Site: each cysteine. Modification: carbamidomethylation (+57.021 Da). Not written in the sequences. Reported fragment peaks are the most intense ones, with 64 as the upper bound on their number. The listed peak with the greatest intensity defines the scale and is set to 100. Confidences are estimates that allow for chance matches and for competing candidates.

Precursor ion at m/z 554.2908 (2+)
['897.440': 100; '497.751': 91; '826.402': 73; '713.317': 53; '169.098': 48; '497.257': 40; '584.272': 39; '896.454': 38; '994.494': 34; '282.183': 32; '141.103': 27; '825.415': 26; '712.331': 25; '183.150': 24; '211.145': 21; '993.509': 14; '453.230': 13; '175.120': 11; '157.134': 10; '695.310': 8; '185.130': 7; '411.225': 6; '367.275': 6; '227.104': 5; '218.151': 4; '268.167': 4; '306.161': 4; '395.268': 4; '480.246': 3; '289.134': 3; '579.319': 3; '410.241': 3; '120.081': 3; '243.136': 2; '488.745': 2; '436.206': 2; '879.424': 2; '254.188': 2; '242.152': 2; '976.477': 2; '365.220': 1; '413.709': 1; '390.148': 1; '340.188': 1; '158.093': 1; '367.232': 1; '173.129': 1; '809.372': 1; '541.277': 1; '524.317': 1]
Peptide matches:
- LPALQ[Deamidated]MFMR 0.99
Mods: deamidation on Q5
Error: +4.9 ppm
Intensity explained: 77%
Backbone bonds with an ion: 8 of 8
Protein's organism: Homo sapiens
Residues the ladder does not order: none
Marked peaks: y7 = 897.440; y8²⁺ = 497.751; y6 = 826.402; y5 = 713.317; internal PA = 169.098; y4 = 584.272; y8 = 994.494; b3 = 282.183; internal PA-CO = 141.103; a2 = 183.150; b2 = 211.145; y3 = 453.230; y1 = 175.120; internal AL-CO = 157.134; internal AL = 185.130; internal PALQ[Deamidated] = 411.225; a4 = 367.275; y2 = 306.161; b4 = 395.268; y2-NH3 = 289.134; Imm-F = 120.081; internal LQ[Deamidated] = 243.136; y3-NH3 = 436.206; a3 = 254.188; y6²⁺ = 413.709; y1-NH3 = 158.093; y6-NH3 = 809.372; b5 = 524.317

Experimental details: Organism(s): Homo sapiens. Proteins were cut into peptides with trypsin. The method of fragmentation was HCD.